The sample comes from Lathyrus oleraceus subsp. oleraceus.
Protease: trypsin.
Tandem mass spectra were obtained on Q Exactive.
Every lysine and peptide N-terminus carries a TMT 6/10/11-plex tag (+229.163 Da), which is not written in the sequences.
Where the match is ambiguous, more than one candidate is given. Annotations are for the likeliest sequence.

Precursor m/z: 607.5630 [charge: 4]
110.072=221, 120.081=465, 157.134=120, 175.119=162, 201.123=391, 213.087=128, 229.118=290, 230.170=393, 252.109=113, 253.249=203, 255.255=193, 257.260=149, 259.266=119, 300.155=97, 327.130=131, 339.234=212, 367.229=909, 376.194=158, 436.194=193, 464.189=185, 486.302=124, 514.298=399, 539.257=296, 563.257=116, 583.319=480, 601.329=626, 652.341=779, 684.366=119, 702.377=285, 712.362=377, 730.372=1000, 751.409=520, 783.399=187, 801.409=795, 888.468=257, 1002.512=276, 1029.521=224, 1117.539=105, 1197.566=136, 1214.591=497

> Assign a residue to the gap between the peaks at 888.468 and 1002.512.
Here the gap is 114.044, a match for asparagine (N) with its residue mass of 114.043.

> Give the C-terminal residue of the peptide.
Arginine [R].

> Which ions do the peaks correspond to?
b4 = 730.372, b1 = 367.229, b5 = 801.409, y5 = 652.341, b3 = 601.329, y6 = 751.409, y10 = 1214.591, b3-18 = 583.319, imm F = 120.081, b2 = 514.298, tag ion = 230.170, int(ID-28) = 201.123, b4-18 = 712.362, y4 = 539.257, int(ID) = 229.118, a4 = 702.377, y8 = 1002.512, y7 = 888.468, b7 = 1029.521, imm H = 110.072, a1 = 339.234, b5-18 = 783.399, int(PDNH) = 464.189, y1 = 175.119, y3 = 376.194, y10-17 = 1197.566, int(PDN) = 327.130, int(PD) = 213.087, a2 = 486.302, int(PDNHV) = 563.257, int(NH) = 252.109, y9 = 1117.539, int(AID) = 300.155

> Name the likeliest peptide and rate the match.
HFSEAIDLAPDNHVLYSNR (confident)

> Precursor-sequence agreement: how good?
m/z (calc) = 607.5618; error = +1.9 ppm.